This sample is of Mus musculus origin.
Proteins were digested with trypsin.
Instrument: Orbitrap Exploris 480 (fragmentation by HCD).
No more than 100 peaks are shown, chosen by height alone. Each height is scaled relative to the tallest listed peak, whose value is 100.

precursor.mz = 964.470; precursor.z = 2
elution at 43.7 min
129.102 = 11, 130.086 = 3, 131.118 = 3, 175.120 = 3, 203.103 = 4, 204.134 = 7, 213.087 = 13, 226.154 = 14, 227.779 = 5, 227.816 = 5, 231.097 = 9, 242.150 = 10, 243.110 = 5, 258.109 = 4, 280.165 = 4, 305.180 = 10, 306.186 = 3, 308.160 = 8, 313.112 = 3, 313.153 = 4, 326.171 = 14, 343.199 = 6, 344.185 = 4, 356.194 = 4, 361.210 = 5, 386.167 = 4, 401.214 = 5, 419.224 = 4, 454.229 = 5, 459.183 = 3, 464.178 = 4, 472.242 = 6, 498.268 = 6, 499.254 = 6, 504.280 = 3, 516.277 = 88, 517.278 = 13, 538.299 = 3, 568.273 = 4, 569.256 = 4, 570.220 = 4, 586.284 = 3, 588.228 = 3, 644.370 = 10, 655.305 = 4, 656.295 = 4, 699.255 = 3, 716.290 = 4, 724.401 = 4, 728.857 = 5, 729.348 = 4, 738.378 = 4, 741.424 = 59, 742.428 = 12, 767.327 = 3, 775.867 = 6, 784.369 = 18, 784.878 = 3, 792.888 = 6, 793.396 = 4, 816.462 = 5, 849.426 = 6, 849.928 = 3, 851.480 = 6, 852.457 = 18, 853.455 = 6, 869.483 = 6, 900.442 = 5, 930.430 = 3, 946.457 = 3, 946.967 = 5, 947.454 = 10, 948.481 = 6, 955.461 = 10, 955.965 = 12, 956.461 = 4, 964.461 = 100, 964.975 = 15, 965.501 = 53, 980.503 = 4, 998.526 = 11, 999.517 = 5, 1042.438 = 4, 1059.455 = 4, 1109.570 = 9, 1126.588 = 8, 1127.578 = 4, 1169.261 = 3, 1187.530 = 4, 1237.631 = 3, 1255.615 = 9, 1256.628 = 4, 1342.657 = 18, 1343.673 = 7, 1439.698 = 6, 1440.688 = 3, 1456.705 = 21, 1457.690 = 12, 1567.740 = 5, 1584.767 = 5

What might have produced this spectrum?
ETLQNSEQEQPKPNTGK (99%)

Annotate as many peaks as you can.
m/z 129.102: y1-H2O
m/z 130.086: y1-NH3
m/z 203.103: a2
m/z 204.134: y2
m/z 213.087: b2-H2O
m/z 226.154: int(PK)
m/z 231.097: b2
m/z 242.150: int(LQ)
m/z 243.110: int(QN)
m/z 258.109: int(EQ)
m/z 305.180: y3
m/z 306.186: y3 iso1
m/z 313.153: int(PNT)
m/z 326.171: b3-H2O
m/z 343.199: int(TLQ)
m/z 344.185: b3
m/z 356.194: int(LQN)
m/z 386.167: int(QEQ)
m/z 401.214: y4-H2O
m/z 419.224: y4
m/z 454.229: b4-H2O
m/z 459.183: int(QNSE)
m/z 472.242: b4
m/z 498.268: y5-H2O
m/z 499.254: y5-NH3
m/z 516.277: y5
m/z 517.278: y5 iso1
m/z 538.299: int(PKPNT)
m/z 568.273: b5-H2O
m/z 569.256: b5-NH3
m/z 586.284: b5
m/z 644.370: y6
m/z 655.305: b6-H2O
m/z 656.295: b6-NH3
m/z 724.401: y7-NH3
m/z 728.857: y13 2+
m/z 741.424: y7
m/z 742.428: y7 iso1
m/z 784.369: y14-NH3 2+
m/z 784.878: y14-NH3 2+ iso1
m/z 792.888: y14 2+
m/z 793.396: y14 2+ iso1
m/z 849.426: y15 2+
m/z 849.928: y15 2+ iso1
m/z 851.480: y8-H2O
m/z 852.457: y8-NH3
m/z 853.455: y8-NH3 iso1
m/z 869.483: y8
m/z 930.430: b8
m/z 955.461: parent-H2O 2+
m/z 955.965: parent-H2O 2+ iso1
m/z 956.461: parent-H2O 2+ iso2
m/z 980.503: y9-H2O
m/z 998.526: y9
m/z 1042.438: b9-NH3
m/z 1059.455: b9
m/z 1109.570: y10-NH3
m/z 1126.588: y10
m/z 1187.530: b10
m/z 1237.631: y11-H2O
m/z 1255.615: y11
m/z 1256.628: y11 iso1
m/z 1342.657: y12
m/z 1439.698: y13-NH3
m/z 1456.705: y13
m/z 1567.740: y14-NH3
m/z 1584.767: y14

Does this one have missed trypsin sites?
Zero missed sites.

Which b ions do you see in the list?
b2, b3, b4, b5, b8, b9 and b10.

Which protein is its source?
Leucine-rich repeat flightless-interacting protein 1 (Lrrfip1, Q3UZ39), residues 260 to 276.